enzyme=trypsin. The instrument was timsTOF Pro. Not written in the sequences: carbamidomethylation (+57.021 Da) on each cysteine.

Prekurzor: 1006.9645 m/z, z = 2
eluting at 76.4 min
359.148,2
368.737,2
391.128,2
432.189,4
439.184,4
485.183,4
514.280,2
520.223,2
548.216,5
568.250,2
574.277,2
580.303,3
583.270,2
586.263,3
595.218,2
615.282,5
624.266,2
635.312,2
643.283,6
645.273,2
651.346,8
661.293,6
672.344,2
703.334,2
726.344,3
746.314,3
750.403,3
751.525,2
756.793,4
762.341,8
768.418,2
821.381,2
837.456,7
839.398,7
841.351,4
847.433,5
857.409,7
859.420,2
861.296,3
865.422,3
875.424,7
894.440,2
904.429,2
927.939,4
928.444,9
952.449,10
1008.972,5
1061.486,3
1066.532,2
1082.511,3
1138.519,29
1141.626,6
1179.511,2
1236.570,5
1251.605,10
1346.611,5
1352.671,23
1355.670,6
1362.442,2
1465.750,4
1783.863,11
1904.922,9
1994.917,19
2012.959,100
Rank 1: SAAGCTITLGEDSVAEYLR [0.90]
Mods: only the fixed ones | Monoisotopic mass: 2011.9521 Da | Precursor error: -18.7 ppm
Annotated peaks:
432.189 int GCTI
548.216 b6+
580.303 y4+
643.283 b7-H2O+
651.346 y5+
661.293 b7+
750.403 y6+
762.341 b8+
837.456 y7+
847.433 a9+
857.409 b9-H2O+
875.424 b9+
927.939 y17++
928.444 y17++ iso1
952.449 y8+
1061.486 b11+
1138.519 y10+
1251.605 y11+
1352.671 y12+
1465.750 y13+
1783.863 y16+
2012.959 parent+